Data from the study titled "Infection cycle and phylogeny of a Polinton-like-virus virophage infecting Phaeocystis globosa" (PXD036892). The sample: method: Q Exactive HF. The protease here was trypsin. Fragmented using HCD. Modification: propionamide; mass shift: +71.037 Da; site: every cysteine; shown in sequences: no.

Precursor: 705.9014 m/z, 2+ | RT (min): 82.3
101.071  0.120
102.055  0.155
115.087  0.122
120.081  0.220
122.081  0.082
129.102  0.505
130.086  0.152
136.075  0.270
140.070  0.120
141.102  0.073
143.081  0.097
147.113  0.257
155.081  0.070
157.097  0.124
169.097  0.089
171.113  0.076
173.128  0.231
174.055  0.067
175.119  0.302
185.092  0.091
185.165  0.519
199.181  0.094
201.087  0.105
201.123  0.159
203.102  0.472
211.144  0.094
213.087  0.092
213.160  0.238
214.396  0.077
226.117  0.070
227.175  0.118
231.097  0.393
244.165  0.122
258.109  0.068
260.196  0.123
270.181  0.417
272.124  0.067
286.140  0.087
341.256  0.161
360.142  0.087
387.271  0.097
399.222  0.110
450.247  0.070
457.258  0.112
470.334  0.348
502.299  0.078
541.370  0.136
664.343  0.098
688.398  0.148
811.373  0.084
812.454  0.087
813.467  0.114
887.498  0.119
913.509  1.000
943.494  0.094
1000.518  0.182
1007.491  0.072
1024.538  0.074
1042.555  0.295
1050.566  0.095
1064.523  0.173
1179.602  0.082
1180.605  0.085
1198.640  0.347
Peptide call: VIGVEPQSVDVLR [99%]
Mass error: +0.3 ppm; Matched intensity: 38%; Protein match: Tryptophan synthase beta chain-like PALP domain-containing protein (PANT1444_LOCUS5613, A0A7S0E966); Position in protein: 73-85; Neutral mass: 1409.788 Da
What each peak is: 101.071: imm(Q), 102.055: imm(E), 175.119: y1, 185.165: a2, 213.160: b2, 270.181: b3, 286.140: GVE internal, 387.271: y3, 399.222: IGVE internal, 457.258: y8²⁺, 502.299: y4, 688.398: y6, 913.509: y8, 1024.538: b10, 1042.555: y9, 1198.640: y11